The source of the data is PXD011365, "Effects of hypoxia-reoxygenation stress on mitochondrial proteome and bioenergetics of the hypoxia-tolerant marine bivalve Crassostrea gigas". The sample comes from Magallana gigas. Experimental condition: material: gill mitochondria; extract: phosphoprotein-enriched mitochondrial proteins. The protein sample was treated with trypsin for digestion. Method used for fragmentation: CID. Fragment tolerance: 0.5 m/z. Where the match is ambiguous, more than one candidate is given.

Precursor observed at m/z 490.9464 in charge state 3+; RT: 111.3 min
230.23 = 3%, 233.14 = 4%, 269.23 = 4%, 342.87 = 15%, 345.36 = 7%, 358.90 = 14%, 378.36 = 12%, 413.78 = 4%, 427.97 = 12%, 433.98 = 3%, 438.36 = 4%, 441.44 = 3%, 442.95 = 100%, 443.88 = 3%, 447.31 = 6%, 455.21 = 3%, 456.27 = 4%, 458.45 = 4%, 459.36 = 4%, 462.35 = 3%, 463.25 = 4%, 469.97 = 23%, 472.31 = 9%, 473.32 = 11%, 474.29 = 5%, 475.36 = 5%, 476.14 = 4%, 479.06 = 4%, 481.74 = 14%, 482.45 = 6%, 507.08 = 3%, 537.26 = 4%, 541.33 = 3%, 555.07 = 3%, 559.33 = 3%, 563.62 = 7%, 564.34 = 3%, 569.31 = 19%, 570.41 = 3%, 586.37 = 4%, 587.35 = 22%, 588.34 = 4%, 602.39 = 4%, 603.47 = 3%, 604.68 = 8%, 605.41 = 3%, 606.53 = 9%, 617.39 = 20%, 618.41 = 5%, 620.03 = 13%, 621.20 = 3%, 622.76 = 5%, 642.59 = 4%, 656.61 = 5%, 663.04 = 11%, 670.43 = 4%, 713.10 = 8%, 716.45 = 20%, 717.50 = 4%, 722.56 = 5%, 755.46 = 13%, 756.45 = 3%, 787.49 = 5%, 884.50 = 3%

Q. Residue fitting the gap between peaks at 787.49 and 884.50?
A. Here the gap is 97.01, a match for proline (P) with its residue mass of 97.05.

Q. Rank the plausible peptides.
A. MTILGAPAVEEVIK
Assignment confidence: secure, 99%

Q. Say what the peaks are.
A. 233.14 = b2+ | 342.87 = b7++ | 358.90 = y6++ | 378.36 = b8++ | 427.97 = b9++ | 442.95 = y8++ | 459.36 = b4+ | 569.31 = b6-H2O+ | 570.41 = b6-H2O+ 13C | 587.35 = b6+ | 588.34 = b6+ 13C | 606.53 = b12++ | 617.39 = y5+ | 618.41 = y5+ 13C | 620.03 = y12++ | 663.04 = b13++ | 670.43 = y13++ | 716.45 = y6+ | 717.50 = y6+ 13C | 755.46 = b8+ | 756.45 = b8+ 13C | 787.49 = y7+ | 884.50 = y8+

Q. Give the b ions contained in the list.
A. b2, b4, b6, b7, b8, b9, b12 and b13.

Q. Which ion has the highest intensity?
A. What appears at m/z 442.95 is y8++, namely the last 8 residues (PAVEEVIK), charge 2+.

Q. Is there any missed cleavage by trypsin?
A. None.